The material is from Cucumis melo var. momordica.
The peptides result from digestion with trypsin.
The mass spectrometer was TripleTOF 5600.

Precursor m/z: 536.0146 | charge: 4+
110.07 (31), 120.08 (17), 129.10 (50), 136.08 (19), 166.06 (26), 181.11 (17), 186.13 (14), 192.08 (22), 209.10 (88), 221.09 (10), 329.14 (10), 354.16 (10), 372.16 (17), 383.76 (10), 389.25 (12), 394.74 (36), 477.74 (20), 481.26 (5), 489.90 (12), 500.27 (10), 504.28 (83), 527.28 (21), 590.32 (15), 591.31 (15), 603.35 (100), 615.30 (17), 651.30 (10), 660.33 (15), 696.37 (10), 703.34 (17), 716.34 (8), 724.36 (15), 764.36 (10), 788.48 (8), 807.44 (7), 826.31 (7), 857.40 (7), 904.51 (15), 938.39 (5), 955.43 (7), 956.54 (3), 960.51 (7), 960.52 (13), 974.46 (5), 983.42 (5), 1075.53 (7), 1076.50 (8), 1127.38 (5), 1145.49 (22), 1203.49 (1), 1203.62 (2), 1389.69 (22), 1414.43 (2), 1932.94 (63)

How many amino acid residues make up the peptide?
Its length is 20 residues.

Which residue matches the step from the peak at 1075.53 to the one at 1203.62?
They sit 128.09 apart, and that matches lysine (K) (residue mass 128.09).

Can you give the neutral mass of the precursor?
2140.029 Da, found by subtracting 1.00728 from the m/z and multiplying the difference by 4.

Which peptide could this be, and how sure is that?
AHYGVSHADKDGDGKVDLTR (near certain)

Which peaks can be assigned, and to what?
m/z 110.07: immonium H
m/z 181.11: a2
m/z 186.13: y3-H2O++
m/z 209.10: b2
m/z 221.09: YG internal
m/z 372.16: b3
m/z 389.25: y3
m/z 394.74: y7++
m/z 504.28: y4
m/z 603.35: y5
m/z 615.30: b6
m/z 788.48: y7
m/z 960.51: y9
m/z 1075.53: y10
m/z 1203.62: y11
m/z 1389.69: y13
m/z 1932.94: y18

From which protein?
Calcium-binding protein CML10 (E6C27_scaffold501G00280, A0A5A7V4S6), residues 51 to 70.